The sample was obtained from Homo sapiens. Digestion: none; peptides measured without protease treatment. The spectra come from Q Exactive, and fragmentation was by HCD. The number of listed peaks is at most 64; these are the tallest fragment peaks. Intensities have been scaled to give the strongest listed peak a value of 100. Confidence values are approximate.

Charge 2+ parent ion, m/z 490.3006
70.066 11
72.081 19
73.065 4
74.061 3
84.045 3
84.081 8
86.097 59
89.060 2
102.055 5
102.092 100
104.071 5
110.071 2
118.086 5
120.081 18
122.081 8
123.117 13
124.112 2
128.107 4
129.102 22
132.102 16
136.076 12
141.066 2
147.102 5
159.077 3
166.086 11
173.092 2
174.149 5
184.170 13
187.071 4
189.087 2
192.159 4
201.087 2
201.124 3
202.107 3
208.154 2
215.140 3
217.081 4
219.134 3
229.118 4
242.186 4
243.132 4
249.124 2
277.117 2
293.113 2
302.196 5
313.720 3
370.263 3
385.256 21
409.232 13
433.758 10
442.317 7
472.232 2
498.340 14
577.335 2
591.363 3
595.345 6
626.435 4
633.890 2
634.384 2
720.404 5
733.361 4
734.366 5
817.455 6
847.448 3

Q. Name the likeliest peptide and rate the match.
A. [Gln->pyro-Glu]-QELKIPRL
Match probability: 0.99

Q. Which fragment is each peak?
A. 70.066 P immonium | 84.045 a(1)+ | 84.081 K-NH3 immonium | 86.097 L/I immonium | 102.055 E immonium | 132.102 y(1)+ | 313.720 y(5)++ | 370.263 y(6)++ | 385.256 y(3)+ | 498.340 y(4)+ | 577.335 b(5)-H2O+ | 595.345 b(5)+ | 626.435 y(5)+

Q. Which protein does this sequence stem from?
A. Nesprin-2 (SYNE2, Q8WXH0), residues 251 to 258.

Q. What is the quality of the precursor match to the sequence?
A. Theory gives m/z 490.3004; the error is then +0.4 ppm.

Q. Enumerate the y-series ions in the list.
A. y1, y3, y4, y5 and y6.